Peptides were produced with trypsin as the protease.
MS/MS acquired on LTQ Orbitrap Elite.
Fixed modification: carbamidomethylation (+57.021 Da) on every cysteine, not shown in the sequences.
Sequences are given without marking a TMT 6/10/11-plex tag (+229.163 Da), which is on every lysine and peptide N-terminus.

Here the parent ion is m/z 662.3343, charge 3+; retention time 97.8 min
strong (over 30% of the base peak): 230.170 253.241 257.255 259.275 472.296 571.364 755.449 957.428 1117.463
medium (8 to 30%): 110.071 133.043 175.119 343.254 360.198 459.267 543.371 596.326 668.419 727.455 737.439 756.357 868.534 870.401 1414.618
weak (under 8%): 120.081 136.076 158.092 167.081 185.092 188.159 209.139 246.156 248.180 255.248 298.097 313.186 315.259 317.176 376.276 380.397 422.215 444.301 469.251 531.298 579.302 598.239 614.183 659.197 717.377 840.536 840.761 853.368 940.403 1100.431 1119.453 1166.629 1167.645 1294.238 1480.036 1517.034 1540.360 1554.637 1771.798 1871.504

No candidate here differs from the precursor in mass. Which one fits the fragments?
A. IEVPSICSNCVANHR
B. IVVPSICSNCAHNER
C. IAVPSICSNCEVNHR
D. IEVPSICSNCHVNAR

D, namely IEVPSICSNCHVNAR.

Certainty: 0.99
Identified fragments: 110.07 H immonium; 133.04 C(cam) immonium; 158.09 y1-NH3+; 167.08 int PS-H2O; 175.12 y1+; 185.09 int PS; 230.17 tag ion; 246.16 y2+; 298.10 int CH; 315.26 a1+; 343.25 b1+; 360.20 y3+; 422.22 int HVNA; 444.30 a2+; 459.27 y4+; 472.30 b2+; 543.37 a3+; 571.36 b3+; 579.30 y5-NH3+; 596.33 y5+; 668.42 b4+; 727.46 a5+; 737.44 b5-H2O+; 755.45 b5+; 756.36 y6+; 840.54 a6+; 853.37 y7-NH3+; 868.53 b6+; 870.40 y7+; 940.40 y8-NH3+; 957.43 y8+; 1100.43 y9-NH3+; 1117.46 y9+; 1414.62 y12+